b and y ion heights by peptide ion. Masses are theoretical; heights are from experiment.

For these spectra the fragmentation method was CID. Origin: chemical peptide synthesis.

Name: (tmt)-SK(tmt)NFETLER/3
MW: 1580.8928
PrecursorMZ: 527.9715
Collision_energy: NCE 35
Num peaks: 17
175.119 13 y1
317.202 1 b1
324.172 3 y5^2
337.734 4 b2^2
394.755 8 b3^2
417.246 2 y3
454.727 11 y7^2
468.289 8 b4^2
518.293 25 y4
532.811 18 b5^2
583.335 31 b6^2
633.356 3 y8^2
639.877 23 b7^2
647.336 4 y5
704.398 100 b8^2
794.404 3 y6
908.447 3 y7

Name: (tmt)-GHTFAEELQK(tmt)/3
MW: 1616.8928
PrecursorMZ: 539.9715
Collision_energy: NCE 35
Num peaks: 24
252.671 2 y2^2
309.213 4 y3^2
336.687 4 b4^2
372.206 8 b5^2
373.734 1 y4^2
376.276 33 y1
424.251 2 b2
436.727 22 b6^2
473.774 2 y6^2
501.248 100 b7^2
504.334 51 y2
525.298 2 b3
557.790 62 b8^2
597.832 1 y8^2
617.418 14 y3
621.819 41 b9^2
672.367 4 b4
743.404 4 b5
746.461 4 y4
872.446 3 b6
875.504 2 y5
946.541 2 y6
1001.489 3 b7
1114.573 2 b8

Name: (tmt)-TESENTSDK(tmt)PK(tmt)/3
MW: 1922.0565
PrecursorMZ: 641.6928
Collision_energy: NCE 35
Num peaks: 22
331.218 3 b1
376.276 22 y1
415.797 100 y3^2
460.260 7 b2
473.328 25 y2
516.826 5 y5^2
547.292 3 b3
567.350 4 y6^2
624.372 22 y7^2
676.335 9 b4
688.893 2 y8^2
725.875 22 b9^2
732.409 12 y9^2
774.401 2 b10^2
790.378 3 b5
796.930 5 y10^2
830.586 4 y3
891.426 2 b6
945.613 1 y4
978.458 1 b7
1032.645 1 y5
1093.485 54 b8

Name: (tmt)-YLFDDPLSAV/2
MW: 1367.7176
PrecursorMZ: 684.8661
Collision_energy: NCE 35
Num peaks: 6
276.155 20 y3
486.292 40 y5
653.386 40 b3
883.440 100 b5
1093.577 80 b7
1180.609 60 b8

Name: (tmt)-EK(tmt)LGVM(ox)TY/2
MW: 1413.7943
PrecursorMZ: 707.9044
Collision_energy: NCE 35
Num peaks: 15
283.129 4 y2
359.213 23 b1
430.164 6 y3
443.792 24 b4^2
493.326 86 b5^2
529.233 3 y4
566.844 100 b6^2
617.367 96 b7^2
699.338 24 y6
716.471 11 b2
829.555 14 b3
886.576 7 b4
985.645 33 b5
1056.596 14 y7
1132.680 3 b6

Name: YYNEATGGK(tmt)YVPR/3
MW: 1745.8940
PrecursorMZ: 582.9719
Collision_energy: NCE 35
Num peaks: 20
272.172 17 y2
327.134 8 b2
371.240 4 y3
441.177 3 b3
446.284 2 y5^2
474.795 9 y6^2
503.306 27 y7^2
534.303 6 y4
553.830 36 y8^2
570.219 5 b4
589.348 10 y9^2
607.306 5 b9^2
641.257 5 b5
653.869 17 y10^2
688.838 7 b10^2
710.891 100 y11^2
738.372 28 b11^2
742.304 3 b6
792.423 8 y12^2
799.326 1 b7

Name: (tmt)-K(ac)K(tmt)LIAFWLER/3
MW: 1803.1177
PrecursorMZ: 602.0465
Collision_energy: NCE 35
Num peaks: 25
175.119 8 y1
302.166 1 y4^2
304.162 1 y2
375.700 3 y5^2
379.270 24 b2^2
400.276 13 b1
417.246 6 y3
435.812 36 b3^2
467.761 1 y7^2
492.355 65 b4^2
524.303 4 y8^2
527.873 100 b5^2
694.447 80 b7^2
702.932 34 y9^2
750.393 18 y5
750.989 62 b8^2
757.534 12 b2
815.510 90 b9^2
821.430 30 y6
870.618 2 b3
934.515 10 y7
983.702 3 b4
1047.599 10 y8
1054.739 3 b5
1201.807 3 b6

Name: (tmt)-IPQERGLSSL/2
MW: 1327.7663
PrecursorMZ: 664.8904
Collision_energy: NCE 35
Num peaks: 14
316.690 5 y6^2
343.254 38 b1
427.258 9 b5^2
455.769 2 b6^2
493.767 4 y9^2
512.311 2 b7^2
555.827 3 b8^2
568.366 4 b3
599.343 11 b9^2
632.373 9 y6
697.408 8 b4
761.415 2 y7
889.474 1 y8
986.527 100 y9